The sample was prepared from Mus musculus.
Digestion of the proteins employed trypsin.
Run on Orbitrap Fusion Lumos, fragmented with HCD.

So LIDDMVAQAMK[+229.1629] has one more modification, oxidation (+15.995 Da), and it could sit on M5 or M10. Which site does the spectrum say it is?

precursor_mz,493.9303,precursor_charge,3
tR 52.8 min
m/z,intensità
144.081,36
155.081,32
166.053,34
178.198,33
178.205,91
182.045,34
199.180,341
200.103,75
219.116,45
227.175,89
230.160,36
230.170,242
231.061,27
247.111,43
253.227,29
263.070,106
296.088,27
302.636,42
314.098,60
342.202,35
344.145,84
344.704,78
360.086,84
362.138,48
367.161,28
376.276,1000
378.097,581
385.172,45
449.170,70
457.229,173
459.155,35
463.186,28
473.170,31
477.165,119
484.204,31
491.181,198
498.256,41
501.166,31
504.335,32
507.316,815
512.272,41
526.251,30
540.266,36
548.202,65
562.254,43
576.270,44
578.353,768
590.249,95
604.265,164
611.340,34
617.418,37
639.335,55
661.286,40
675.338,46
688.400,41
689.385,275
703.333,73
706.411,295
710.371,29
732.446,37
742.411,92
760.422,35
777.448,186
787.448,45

Ion evidence (y2 at 507.316, y3 at 578.353 and y4 at 706.411) fits M5, not M10. The answer is M5, corresponding to LIDDM[+15.9949]VAQAMK[+229.1629].

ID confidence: 0.99
Peak assignments: 376.28 y1, 507.32 y2, 578.35 y3, 706.41 y4, 777.45 y5, 227.18 b2, 342.20 b3, 457.23 b4, 604.27 b5, 703.33 b6, 688.40 y4-18, 689.39 y4-17, 760.42 y5-17, 675.34 y10-17^2, 540.27 b5-64, 639.34 b6-64, 710.37 b7-64, 199.18 a2, 576.27 a5, 200.10 internal AQ, 219.12 internal M[+15.9949]V-28, 231.06 internal DD, 247.11 internal M[+15.9949]V, 263.07 internal DM[+15.9949], 344.15 internal IDD, 362.14 internal DM[+15.9949]V, 378.10 internal DDM[+15.9949], 477.17 internal DDM[+15.9949]V, 491.18 internal IDDM[+15.9949], 230.17 tag ion